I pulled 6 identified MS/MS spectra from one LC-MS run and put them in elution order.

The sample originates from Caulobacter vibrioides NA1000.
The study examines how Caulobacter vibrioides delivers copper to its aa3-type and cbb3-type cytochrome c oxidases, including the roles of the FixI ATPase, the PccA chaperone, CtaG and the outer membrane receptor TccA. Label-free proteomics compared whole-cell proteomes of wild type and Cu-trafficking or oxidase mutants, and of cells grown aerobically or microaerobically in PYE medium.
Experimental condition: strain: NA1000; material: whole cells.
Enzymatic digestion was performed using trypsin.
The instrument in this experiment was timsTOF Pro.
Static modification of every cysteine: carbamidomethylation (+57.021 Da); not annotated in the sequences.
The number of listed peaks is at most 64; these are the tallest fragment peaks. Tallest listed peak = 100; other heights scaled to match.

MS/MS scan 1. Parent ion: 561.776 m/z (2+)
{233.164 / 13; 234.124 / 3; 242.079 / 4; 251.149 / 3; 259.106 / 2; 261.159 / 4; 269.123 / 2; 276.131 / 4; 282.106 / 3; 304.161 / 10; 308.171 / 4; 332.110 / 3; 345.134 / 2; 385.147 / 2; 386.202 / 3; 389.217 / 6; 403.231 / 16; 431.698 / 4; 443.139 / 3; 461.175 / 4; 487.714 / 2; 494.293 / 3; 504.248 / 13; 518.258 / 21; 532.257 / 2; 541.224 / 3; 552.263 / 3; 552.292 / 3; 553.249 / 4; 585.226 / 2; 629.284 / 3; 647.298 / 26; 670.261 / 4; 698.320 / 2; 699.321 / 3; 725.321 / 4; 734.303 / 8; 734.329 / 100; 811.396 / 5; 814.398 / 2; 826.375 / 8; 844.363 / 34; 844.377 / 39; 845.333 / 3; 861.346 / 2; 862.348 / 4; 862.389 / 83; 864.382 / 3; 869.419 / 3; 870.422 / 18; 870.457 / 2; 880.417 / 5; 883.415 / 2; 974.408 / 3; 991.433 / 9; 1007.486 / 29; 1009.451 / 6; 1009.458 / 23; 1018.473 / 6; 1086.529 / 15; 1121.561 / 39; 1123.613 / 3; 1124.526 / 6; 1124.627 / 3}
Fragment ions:
mz,ion
304.16,y2
403.23,y3
518.26,y4
647.30,y5
734.33,y6
862.39,y7
431.70,y7 2+
1009.46,y8
261.16,b2
389.22,b3
386.20,y3-NH3
629.28,y5-H2O
844.38,y7-H2O
233.16,a2
276.13,int FQ
332.11,int SED
Top hit: LFQSEDVER [99%]
Formula: C48H75N13O18 | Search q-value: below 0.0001

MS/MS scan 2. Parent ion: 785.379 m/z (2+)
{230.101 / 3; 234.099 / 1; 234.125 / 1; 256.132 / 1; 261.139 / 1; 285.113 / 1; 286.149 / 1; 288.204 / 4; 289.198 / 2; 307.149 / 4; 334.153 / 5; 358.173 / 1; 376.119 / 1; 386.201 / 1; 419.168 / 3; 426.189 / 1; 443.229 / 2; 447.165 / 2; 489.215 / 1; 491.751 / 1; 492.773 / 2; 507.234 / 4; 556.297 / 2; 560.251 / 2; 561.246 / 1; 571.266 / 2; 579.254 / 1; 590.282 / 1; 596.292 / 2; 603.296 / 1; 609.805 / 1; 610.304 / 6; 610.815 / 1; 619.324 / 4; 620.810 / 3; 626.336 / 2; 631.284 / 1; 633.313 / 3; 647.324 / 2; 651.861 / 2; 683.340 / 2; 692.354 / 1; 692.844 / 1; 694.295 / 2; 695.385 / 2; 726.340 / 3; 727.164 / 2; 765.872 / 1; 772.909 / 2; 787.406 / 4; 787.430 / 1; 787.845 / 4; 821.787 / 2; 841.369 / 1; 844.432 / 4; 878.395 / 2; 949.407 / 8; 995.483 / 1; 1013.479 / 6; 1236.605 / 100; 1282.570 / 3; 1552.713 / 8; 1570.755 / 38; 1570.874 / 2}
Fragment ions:
mz,ion
288.20,y2
787.41,y9
844.43,y10
1236.61,y14
692.35,y15 2+
334.15,b2
726.34,b6
1282.57,b14
386.20,y3-NH3
443.23,y4-NH3
609.81,y14-H2O 2+
610.30,y14-NH3 2+
683.34,y15-H2O 2+
571.27,b5-H2O
256.13,int PGT
507.23,int PGTHGG
Top hit: WFPGTHGGVGGGGDIR [90%]
Formula: C70H100N22O20 | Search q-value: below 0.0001

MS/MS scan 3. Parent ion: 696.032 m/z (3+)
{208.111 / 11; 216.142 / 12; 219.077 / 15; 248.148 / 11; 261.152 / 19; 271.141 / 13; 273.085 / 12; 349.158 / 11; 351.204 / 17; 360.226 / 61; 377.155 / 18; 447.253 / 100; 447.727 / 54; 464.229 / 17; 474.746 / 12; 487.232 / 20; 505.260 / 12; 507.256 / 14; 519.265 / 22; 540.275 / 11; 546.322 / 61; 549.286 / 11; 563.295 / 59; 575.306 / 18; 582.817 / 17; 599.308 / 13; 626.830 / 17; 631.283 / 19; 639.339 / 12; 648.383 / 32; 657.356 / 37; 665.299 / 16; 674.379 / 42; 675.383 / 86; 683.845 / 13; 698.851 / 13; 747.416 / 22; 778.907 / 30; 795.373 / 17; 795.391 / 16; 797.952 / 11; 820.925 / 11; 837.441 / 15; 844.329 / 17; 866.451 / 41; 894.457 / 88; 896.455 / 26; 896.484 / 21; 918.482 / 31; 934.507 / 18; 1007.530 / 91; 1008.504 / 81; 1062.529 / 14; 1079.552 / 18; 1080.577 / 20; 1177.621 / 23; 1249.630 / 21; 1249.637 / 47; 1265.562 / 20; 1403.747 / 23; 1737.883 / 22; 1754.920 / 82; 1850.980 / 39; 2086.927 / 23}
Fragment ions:
mz,ion
261.15,y3
360.23,y4
447.25,y5
546.32,y6
674.38,y7
837.44,y8
1008.50,y10
1079.55,y11
540.28,y11 2+
778.91,y15 2+
1754.92,y17
934.51,y18 2+
219.08,b2
795.37,b7
894.46,b8
447.73,b8 2+
1007.53,b9
1249.64,b12
657.36,y7-NH3
1062.53,y11-NH3
820.93,y16-NH3 2+
1737.88,y17-NH3
1850.98,y18-NH3
866.45,a8
563.30,int PTHQV
Top hit: SMLPTHQVLANGYQVSVGGK [95%]
Formula: C91H148N26O28S | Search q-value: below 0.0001

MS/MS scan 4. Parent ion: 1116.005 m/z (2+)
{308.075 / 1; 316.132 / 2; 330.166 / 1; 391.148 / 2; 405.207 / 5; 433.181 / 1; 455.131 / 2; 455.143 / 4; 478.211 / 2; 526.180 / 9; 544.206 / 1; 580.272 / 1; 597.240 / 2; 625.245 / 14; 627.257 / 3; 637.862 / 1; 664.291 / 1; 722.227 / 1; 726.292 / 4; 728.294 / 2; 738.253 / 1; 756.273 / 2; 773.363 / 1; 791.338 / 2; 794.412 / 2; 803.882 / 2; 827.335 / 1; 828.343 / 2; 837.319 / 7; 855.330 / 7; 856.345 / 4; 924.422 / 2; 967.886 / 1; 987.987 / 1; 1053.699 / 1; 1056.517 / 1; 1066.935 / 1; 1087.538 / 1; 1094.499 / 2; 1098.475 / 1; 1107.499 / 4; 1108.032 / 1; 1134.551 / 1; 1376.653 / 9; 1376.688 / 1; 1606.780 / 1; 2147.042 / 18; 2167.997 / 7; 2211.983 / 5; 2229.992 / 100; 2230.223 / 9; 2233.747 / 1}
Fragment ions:
mz,ion
405.21,y3
1376.65,y13
1606.78,y15
803.88,y15 2+
308.08,b2
455.14,b3
526.18,b4
625.25,b5
726.29,b6
855.33,b7
791.34,b7-CH4SO
837.32,b7-H2O
827.34,a7
1107.50,precursor-NH3 2+
330.17,int VTE
391.15,int DTSS
478.21,int CFAV
Top hit: M(+15.99)CFAVTEPNSGLDTSSLETR [90%]
Formula: C91H147N25O36S2 | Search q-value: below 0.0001

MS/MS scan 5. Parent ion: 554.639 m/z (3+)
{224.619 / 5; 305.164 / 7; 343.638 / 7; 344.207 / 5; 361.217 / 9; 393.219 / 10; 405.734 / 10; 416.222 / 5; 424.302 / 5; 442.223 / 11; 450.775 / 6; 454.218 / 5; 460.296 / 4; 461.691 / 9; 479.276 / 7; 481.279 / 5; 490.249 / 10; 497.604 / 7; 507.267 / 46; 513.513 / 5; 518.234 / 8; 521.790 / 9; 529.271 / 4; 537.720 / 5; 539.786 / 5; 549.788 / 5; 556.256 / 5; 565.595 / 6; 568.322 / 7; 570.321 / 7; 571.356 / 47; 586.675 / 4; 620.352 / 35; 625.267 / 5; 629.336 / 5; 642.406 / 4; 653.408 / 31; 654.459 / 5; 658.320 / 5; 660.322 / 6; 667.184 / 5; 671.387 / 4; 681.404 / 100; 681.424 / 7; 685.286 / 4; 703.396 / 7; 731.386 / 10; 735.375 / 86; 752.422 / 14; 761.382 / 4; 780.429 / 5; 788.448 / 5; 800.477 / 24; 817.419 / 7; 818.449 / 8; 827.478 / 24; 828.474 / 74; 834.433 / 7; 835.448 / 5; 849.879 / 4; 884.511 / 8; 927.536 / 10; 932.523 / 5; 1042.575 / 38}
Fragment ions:
mz,ion
393.22,y3
507.27,y4
620.35,y5
735.38,y6
834.43,y7
752.42,y13 2+
568.32,b6
681.40,b7
828.47,b8
927.54,b9
1042.58,b10
521.79,b10 2+
305.16,y2-NH3
490.25,y4-NH3
817.42,y7-NH3
405.73,b8-H2O 2+
653.41,a7
800.48,a8
Top hit: SAVRPGLFVDINAFR [99%]
Formula: C76H120N22O20 | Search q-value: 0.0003
Further peaks fit a co-eluting peptide: GKAEALTFLCPLVSR/3 at m/z 554.64, with y3 361.22, b6 570.32, y5 571.36, y6 731.39

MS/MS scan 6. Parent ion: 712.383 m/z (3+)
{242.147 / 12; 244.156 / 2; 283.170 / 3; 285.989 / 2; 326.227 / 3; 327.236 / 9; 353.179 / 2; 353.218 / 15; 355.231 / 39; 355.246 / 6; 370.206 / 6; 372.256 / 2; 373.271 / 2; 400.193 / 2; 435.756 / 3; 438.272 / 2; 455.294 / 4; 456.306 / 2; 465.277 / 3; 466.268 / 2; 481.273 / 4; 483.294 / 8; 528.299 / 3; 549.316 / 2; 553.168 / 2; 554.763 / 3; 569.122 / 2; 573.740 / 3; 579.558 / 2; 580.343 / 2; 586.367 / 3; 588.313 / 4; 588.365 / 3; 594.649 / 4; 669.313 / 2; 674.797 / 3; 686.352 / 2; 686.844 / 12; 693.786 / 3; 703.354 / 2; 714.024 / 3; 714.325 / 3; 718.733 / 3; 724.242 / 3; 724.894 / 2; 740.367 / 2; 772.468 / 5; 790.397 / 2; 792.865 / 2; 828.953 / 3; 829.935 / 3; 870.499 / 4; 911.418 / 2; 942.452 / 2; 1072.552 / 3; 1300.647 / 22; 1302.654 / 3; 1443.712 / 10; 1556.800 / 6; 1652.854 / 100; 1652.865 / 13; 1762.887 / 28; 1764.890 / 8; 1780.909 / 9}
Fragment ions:
mz,ion
586.37,y6
870.50,y8
435.76,y8 2+
1072.55,y10
1300.65,y12
686.35,y13 2+
1652.85,y16
1780.91,y17
242.15,b3
355.23,b4
483.29,b5
580.34,b6
1762.89,y17-H2O
465.28,b5-H2O
466.27,b5-NH3
455.29,a5
353.22,int PLAA
Top hit: GALLQPLAAPMSDFHGLIGAR [90%]
Formula: C96H155N27O26S | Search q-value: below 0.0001